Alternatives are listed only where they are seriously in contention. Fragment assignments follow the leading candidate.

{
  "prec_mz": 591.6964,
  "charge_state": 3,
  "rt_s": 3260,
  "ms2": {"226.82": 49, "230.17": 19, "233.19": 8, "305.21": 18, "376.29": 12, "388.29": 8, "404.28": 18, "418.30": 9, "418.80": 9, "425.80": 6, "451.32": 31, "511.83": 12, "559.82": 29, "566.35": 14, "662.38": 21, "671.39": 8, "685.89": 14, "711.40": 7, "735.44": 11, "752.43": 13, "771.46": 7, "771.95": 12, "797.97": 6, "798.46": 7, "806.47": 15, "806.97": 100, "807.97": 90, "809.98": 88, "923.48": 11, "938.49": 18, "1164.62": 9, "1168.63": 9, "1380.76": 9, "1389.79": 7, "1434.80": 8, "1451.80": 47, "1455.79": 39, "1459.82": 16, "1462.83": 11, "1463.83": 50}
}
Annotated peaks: 451.32 is y1, 711.40 is y3, 923.48 is y5, 418.30 is b1, 425.80 is b2^2, 305.21 is whole tag
Top hit: [TMTpro]-LK[TMTpro]PDEMK[TMTpro]
P(correct): 90%
Alternative assignments: none close
Calculated monoisotopic mass: 1772.0688 Da | Precursor mass error: -0.8 ppm | Intensity explained: 9% | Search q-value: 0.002 | Observed mass: 1772.067 Da | Residues the ladder does not order: P3-D4, E5-M6

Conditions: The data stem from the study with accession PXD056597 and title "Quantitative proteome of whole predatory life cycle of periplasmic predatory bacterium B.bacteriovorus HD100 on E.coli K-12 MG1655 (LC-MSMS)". The sample was prepared from Bdellovibrio bacteriovorus HD100. Conditions of this sample: strain: HD100 and K-12 MG1655; material: cell pellet; genotype: wild type; medium: Ca/HEPES buffer. Cleavage enzyme: trypsin. MS used: Orbitrap Fusion Lumos.